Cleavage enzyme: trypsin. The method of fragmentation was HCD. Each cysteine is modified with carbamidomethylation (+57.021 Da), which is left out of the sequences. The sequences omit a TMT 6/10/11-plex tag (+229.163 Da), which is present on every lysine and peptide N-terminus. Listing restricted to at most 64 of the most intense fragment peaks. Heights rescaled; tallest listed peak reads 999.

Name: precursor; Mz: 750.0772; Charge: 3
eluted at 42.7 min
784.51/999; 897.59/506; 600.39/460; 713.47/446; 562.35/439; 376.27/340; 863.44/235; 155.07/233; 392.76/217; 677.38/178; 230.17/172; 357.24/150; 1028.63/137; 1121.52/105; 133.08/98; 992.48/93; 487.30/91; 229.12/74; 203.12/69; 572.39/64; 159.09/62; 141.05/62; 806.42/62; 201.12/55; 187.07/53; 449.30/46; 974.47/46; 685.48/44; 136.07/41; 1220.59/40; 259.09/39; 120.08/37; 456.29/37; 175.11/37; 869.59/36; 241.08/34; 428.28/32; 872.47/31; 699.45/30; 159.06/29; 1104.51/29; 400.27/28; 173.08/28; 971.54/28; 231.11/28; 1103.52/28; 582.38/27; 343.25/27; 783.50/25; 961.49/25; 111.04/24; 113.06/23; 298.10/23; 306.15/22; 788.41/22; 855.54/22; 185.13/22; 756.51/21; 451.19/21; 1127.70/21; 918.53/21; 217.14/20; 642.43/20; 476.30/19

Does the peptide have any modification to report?
Negative.

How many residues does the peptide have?
16 residues in total.

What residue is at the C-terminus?
Lysine (K).

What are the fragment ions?
y_1 +K 376.27; y_2 +W 562.35; y_3 +D 677.38; y_4 +E 806.42; y_5 +G 863.44; y_6 +E 992.48; y_7 +E 1121.52; y_8 +V 1220.59; b_1 +L 343.25; b_2 +G 400.27; b_3 +S 487.30; b_4 +L 600.39; b_5 +I 713.47; b_6 +A 784.51; b_7 +L 897.59; b_8 +M 1028.63; b_9 +V 1127.70; y_4-H2O 788.41; y_6-H2O 974.47; y_7-H2O 1103.52; b_4-H2O 582.38; a_4 572.39; a_5 685.48; a_6 756.51; a_7 869.59; internal-IA 185.13; internal-EG 187.07; internal-SL 201.12; internal-MV-CO 203.12; internal-VE 229.12; internal-MV 231.11; internal-EE-H2O 241.08; internal-EE 259.09; imm W 159.09; tag ion 230.17; y_7-H2O 13C 1104.51

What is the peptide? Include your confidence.
LGSLIALMVEEGEDWK
Posterior probability: 99%